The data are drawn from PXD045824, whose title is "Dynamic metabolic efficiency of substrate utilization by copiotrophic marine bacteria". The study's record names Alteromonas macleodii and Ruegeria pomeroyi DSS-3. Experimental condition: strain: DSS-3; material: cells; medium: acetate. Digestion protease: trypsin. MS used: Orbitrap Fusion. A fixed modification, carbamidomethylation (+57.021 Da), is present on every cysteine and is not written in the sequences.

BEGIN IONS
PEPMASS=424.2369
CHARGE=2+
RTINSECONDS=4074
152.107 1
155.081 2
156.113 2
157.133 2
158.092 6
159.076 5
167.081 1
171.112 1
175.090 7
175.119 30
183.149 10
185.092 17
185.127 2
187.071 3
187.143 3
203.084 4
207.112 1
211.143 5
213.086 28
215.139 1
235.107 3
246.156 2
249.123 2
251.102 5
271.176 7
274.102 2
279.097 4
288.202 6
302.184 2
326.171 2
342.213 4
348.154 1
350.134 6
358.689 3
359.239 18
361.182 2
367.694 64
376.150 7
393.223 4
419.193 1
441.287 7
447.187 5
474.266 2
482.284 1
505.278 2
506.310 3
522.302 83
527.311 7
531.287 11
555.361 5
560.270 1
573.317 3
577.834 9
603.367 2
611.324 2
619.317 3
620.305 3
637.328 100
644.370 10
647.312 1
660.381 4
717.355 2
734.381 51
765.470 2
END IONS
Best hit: LPDYALR
Probability correct: 99%
Elemental formula: C39H62N10O11; Calculated mass: 846.4600 Da; Precursor error: -0.8 ppm; Matched intensity: 80%; Source protein: Glycine dehydrogenase (decarboxylating) (gcvP, Q5LLG8); Residues: 457-463; Organism: Ruegeria pomeroyi
Fragment ions: internal AL-CO (157.133), y1-NH3 (158.092), y1 (175.119), a2 (183.149), internal PD-CO (185.092), internal AL (185.127), internal YA-CO (207.112), b2 (211.143), internal PD (213.086), internal YA (235.107), internal DY-CO (251.102), y2-NH3 (271.176), internal DY (279.097), y2 (288.202), b3 (326.171), y3-NH3 (342.213), internal DYA (350.134), y6-H2O^2 (358.689), y3 (359.239), y6^2 (367.694), internal PDY (376.150), internal PDYA (447.187), y4-NH3 (505.278), y4 (522.302), b5 (560.270), y5-H2O (619.317), y5-NH3 (620.305), y5 (637.328), y6-NH3 (717.355), y6 (734.381)
Apparently also in the isolation window: AMLGLADR (2+, m/z 423.73): b2 (203.084), y3 (361.182), y4 (474.266), y5 (531.287), y6 (644.370)